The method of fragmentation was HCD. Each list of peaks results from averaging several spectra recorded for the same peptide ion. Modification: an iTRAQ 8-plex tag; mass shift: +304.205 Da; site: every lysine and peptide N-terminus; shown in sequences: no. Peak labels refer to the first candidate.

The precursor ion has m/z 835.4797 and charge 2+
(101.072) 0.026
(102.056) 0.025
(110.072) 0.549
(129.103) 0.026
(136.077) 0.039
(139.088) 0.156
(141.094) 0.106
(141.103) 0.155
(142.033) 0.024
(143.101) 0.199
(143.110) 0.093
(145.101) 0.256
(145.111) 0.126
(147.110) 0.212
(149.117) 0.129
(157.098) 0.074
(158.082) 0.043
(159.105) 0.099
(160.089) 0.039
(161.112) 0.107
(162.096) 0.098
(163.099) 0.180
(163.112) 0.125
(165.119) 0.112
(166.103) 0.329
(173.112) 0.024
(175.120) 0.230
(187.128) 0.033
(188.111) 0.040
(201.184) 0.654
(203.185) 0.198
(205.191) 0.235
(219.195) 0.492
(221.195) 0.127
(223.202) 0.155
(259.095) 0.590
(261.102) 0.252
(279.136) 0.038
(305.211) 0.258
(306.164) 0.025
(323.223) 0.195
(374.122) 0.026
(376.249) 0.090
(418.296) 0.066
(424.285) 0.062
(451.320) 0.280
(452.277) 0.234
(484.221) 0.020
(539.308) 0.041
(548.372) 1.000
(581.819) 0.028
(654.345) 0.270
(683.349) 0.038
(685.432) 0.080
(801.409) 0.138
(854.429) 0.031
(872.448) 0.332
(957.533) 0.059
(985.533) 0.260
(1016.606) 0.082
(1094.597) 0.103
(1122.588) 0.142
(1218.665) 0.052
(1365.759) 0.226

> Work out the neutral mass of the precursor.
1668.945 Da. Working: subtract the proton mass 1.00728 from the m/z, then multiply by 2.

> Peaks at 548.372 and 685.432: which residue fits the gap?
The gap is 137.060, which matches histidine (H), residue mass 137.059.

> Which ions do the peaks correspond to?
y1 +K	451.320
y2 +P	548.372
y3 +H	685.432
y6 +FAL	1016.606
y8 +SD	1218.665
b1 +F	452.277
b2 +S	539.308
b3 +D	654.345
b4 +F	801.409
b5 +A	872.448
b6 +L	985.533
b7 +H	1122.588
b5-H2O	854.429
a1	424.285
a6	957.533
a7	1094.597
immonium H	110.072
intact tag	305.211

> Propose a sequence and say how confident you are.
FSDFALHPK
Conf.: high, 99%

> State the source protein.
ATP-dependent RNA helicase RhlB (rhlB, P0A8J8), residues 11 to 19.

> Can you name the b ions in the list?
b1, b2, b3, b4, b5, b6 and b7.

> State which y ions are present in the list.
y1, y2, y3, y6 and y8.